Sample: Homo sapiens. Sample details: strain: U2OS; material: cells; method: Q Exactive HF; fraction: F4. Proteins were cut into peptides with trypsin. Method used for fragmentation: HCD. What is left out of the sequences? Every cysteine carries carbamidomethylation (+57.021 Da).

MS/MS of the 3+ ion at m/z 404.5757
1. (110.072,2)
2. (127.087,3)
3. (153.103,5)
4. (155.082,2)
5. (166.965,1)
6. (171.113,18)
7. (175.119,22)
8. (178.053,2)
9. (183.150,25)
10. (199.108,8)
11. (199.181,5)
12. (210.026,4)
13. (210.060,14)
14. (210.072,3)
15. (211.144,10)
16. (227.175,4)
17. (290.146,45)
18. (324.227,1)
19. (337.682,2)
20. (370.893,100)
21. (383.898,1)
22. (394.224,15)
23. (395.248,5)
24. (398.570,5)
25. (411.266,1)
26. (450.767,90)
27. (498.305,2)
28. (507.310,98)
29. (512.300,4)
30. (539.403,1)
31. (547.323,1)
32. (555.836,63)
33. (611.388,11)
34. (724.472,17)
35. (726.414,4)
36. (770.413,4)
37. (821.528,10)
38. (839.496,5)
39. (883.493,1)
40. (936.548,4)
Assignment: TPILLIRDN[Deamidated]R - 0.99
Molecular formula: C53H94N16O16
Mass error: +1.6 ppm
Matched intensity: 84%
Bonds covered: 7 of 9
Source protein: Protein-lysine 6-oxidase (LOX, P28300)
Protein's organism: Homo sapiens
Residues whose order the peaks leave open: I6-D8
Assigned peaks: 171.113: a2, 175.119: y1, 183.150: PI-CO internal, 199.108: b2, 199.181: IL-CO internal, 211.144: PI internal, 227.175: IL internal, 290.146: y2, 324.227: PIL internal, 337.682: y5²⁺, 370.893: y9³⁺, 394.224: y6²⁺, 398.570: precursor-H2O³⁺, 450.767: y7²⁺, 498.305: y8-H2O²⁺, 507.310: y8²⁺, 547.323: y9-NH3²⁺, 555.836: y9²⁺, 770.413: y6-NH3, 883.493: y7-NH3